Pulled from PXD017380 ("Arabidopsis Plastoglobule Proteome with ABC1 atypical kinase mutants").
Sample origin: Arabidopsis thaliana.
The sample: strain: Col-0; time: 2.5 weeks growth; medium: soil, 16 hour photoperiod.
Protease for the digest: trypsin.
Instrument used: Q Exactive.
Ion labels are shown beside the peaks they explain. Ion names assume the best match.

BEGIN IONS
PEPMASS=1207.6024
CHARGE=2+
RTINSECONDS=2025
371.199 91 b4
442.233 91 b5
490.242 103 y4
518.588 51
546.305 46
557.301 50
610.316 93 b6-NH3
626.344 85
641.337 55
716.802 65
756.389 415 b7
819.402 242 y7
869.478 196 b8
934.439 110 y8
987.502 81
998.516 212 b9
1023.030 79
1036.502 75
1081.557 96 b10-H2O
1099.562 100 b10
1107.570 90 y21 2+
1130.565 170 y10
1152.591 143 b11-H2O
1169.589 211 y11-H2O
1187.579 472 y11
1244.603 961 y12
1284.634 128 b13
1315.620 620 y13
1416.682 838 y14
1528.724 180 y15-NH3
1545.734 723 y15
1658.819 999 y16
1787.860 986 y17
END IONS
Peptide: AEVAAK[Carbamidomethyl]ELETAGGPVDLTDDLDK [fairly high, 85%]
Formula: C102H168N26O41 | Theoretical neutral mass: 2413.1860 Da | Precursor error: +1.7 ppm | Intensity explained: 93% | Bond coverage: 14 of 22 | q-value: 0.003 | Measured neutral mass: 2413.190 Da | Order not fixed by the main ion series: A1-E2, V3-A4, P14-V15, L17-D19, D20-K23